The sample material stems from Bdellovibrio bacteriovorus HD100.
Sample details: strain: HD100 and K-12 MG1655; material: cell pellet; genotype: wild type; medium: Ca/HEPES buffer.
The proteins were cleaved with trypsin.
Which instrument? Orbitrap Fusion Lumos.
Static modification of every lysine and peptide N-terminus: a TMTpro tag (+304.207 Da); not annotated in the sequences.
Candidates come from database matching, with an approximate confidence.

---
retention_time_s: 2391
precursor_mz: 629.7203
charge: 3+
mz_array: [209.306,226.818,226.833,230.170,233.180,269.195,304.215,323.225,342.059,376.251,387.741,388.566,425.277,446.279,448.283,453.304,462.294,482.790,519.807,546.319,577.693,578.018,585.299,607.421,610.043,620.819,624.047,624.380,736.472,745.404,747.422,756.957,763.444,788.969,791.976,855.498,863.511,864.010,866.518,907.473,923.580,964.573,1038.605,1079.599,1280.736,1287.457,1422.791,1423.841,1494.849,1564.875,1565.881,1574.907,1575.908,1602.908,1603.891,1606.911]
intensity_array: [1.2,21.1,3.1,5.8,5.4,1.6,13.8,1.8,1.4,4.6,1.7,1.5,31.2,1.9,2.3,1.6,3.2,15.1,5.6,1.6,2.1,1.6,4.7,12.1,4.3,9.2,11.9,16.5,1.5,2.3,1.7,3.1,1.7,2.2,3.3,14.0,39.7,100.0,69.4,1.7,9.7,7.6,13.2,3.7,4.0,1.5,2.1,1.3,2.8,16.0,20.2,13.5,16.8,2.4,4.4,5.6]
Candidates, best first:
* AKDDIEKR (confidence 75%)
* AKDDLEKR (confidence 25%)
Observed mass: 1886.139 Da
Annotation, taking the likeliest candidate: 304.215 [y2++] | 376.251 [b1] | 425.277 [y4++] | 462.294 [b3++] | 482.790 [y5++] | 519.807 [b4++] | 607.421 [y2] | 624.047 [p-NH3+++] | 624.380 [p-NH3+++ isotope] | 923.580 [b3] | 964.573 [y5] | 1038.605 [b4] | 1079.599 [y6] | 1280.736 [b6]